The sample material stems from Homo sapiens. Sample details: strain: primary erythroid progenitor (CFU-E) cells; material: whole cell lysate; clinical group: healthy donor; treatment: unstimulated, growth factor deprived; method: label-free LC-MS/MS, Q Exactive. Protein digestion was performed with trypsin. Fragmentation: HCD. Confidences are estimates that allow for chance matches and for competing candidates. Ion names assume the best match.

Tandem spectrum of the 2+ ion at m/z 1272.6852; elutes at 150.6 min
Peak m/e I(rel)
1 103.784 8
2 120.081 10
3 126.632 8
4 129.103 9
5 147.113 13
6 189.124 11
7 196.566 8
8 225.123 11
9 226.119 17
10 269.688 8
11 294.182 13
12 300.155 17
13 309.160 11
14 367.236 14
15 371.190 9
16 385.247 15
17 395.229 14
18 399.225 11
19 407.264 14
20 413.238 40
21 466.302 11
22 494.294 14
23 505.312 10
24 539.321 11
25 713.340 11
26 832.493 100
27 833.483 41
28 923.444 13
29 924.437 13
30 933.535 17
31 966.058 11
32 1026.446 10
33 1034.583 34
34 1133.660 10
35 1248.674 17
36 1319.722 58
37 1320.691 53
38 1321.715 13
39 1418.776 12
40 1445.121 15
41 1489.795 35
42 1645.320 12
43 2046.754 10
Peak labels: y1 +K 147.113 | y2 +F 294.182 | y3 +L 407.264 | y7 832.493 | y8 +T 933.535 | y9 +T 1034.583 | y10 +V 1133.660 | y11 +D 1248.674 | y12 +A 1319.722 | y13 +V 1418.776 | b3 +ELG 300.155 | b4 +L 413.238 | y1-H2O 129.103 | b2-H2O 225.123 | b4-H2O 395.229 | b5-H2O 494.294 | b9-H2O 923.444 | b9-NH3 924.437 | a4 385.247 | int PQ 226.119 | int QEL 371.190 | int VTTP 399.225 | int PQTVL 539.321 | immonium F 120.081
Putative peptide: ELGLVDGQELAVADVTTPQTVLFK at M+1 - very likely
Monoisotopic mass: 2542.3530 Da
Intensity explained: 62%
Backbone bonds with an ion: 12 of 23
Taxon: Homo sapiens
Neutral mass: 2543.356 Da (M+1 peak)